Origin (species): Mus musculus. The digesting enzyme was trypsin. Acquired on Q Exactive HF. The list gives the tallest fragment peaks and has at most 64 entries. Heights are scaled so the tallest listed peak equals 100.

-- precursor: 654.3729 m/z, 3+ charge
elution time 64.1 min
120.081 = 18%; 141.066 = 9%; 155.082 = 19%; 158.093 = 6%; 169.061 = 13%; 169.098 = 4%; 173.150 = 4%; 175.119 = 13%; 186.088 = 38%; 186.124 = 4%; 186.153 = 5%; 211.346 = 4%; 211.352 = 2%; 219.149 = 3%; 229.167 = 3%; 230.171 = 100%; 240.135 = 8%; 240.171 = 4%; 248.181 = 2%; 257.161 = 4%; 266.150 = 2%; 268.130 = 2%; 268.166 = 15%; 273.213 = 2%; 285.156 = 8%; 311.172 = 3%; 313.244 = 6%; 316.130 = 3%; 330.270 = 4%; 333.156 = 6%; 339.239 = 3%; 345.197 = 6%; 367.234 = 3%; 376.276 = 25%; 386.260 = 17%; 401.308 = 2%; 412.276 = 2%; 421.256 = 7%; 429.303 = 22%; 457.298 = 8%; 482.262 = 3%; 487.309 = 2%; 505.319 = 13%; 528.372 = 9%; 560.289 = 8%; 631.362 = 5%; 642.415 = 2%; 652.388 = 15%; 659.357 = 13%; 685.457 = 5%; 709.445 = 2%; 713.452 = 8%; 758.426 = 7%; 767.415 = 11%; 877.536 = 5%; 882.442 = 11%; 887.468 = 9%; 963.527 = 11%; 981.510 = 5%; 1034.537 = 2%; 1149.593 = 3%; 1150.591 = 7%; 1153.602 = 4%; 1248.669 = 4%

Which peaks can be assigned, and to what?
- 376.276: y1+ +K[+229.1629]
- 505.319: y2+ +E
- 652.388: y3+ +F
- 767.415: y4+ +D
- 882.442: y5+ +D
- 981.510: y6+ +V
- 1248.669: y9+ +PGL
- 186.088: b2+ +AN
- 285.156: b3+ +V
- 713.452: b5+ +AK[+229.1629]
- 487.309: y2-H2O+
- 169.061: b2-NH3+
- 268.130: b3-NH3+
- 158.093: a2+
- 257.161: a3+
- 685.457: a5+
- 268.166: int(PGL)
- 367.234: int(PGLV)
- 482.262: int(PGLVD)
- 528.372: int(VAK[+229.1629])
- 642.415: int(NVAK[+229.1629])
- 120.081: imm F
- 230.171: cleaved tag

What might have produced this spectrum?
* ANVAK[+229.1629]PGLVDDFEK[+229.1629] (prob. 0.99)

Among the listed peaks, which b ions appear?
b2, b3 and b5.